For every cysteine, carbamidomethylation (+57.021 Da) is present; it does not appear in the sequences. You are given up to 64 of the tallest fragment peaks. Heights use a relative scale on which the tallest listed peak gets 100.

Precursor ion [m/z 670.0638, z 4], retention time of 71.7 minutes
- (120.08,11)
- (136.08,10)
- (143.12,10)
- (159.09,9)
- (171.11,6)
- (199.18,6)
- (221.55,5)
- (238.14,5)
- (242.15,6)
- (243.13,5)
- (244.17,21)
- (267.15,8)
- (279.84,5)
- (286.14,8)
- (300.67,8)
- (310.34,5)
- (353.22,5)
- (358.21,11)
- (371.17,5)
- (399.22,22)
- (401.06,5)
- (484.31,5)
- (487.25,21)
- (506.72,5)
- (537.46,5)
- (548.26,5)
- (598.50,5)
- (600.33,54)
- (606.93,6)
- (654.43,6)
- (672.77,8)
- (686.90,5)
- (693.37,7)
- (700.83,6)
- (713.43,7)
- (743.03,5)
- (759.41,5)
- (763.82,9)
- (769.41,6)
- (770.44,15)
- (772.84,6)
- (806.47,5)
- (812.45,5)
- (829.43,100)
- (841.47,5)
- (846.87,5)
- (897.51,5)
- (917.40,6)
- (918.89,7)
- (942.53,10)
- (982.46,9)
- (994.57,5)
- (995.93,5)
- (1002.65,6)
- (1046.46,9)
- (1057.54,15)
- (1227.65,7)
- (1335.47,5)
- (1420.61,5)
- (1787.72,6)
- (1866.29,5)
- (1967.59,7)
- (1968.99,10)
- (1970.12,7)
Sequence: SPWSM(ox)DENLMHISYEAGILENPK (45%); alternatively SPWSMDENLM(ox)HISYEAGILENPK (40%)
The fragments leave the site open.
Organism: Mus musculus
Fragment matches, taking the likeliest candidate:
244.17  y2
358.21  y3
487.25  y4
600.33  y5
300.67  y5++
713.43  y6
770.44  y7
841.47  y8
371.17  b3
672.77  b11++
772.84  b13++
918.89  b15++
763.82  b13-H2O++
242.15  int. AGI
136.08  imm(Y)
159.09  imm(W)

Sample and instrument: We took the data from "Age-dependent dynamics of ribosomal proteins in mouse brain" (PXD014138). Organism of origin: Mus musculus. Sample details: strain: CD-1 IGS. Proteolysis was carried out with trypsin. Recorded on Orbitrap Fusion.